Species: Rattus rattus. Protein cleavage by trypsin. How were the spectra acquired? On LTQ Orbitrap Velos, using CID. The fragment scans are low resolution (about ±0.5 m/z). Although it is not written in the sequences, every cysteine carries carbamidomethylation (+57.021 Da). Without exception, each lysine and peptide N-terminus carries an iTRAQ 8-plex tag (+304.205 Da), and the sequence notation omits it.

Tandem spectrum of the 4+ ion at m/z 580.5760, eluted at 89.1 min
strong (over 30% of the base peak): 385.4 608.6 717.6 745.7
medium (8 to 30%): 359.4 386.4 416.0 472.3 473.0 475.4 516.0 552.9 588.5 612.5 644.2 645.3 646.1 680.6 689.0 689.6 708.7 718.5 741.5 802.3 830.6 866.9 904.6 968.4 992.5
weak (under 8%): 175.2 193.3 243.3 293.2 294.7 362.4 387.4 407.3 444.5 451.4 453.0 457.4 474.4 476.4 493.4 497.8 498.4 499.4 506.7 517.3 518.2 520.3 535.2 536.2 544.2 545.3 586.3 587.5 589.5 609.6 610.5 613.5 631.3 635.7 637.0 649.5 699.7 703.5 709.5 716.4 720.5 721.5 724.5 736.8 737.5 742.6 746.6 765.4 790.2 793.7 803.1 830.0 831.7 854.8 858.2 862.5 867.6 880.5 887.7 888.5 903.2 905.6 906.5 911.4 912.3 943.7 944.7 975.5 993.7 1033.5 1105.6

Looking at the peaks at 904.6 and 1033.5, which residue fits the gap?
The residue matching the gap of 128.9 is glutamate (E), residue mass 129.0.

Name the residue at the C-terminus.
Arginine, symbol R.

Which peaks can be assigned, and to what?
175.2: y1
385.4: y3
498.4: y4
612.5: y5
741.5: y6
904.6: y7
1033.5: y8
552.9: y9²⁺
689.0: y12²⁺
745.7: y13²⁺
802.3: y14²⁺
866.9: y15²⁺
362.4: b1
475.4: b2
717.6: b4
359.4: b4²⁺
830.6: b5
416.0: b5²⁺
943.7: b6
472.3: b6²⁺
516.0: b7²⁺
608.6: b9²⁺
644.2: b10²⁺
708.7: b11²⁺
968.4: b15²⁺
724.5: y6-NH3
457.4: b2-H2O
588.5: b3 or y10²⁺
386.4: y3 isotope
476.4: b2 isotope
499.4: y4 isotope
613.5: y5 isotope
718.5: b4 isotope
742.6: y6 isotope
831.7: b5 isotope
905.6: y7 isotope
944.7: b6 isotope

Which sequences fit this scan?
GLIEIISNAAEYENIPIR (0.99)

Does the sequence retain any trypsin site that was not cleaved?
No missed cleavages.

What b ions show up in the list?
b1, b2, b4, b5, b6, b7, b9, b10, b11 and b15.

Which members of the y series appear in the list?
y1, y3, y4, y5, y6, y7, y8, y9, y12, y13, y14 and y15.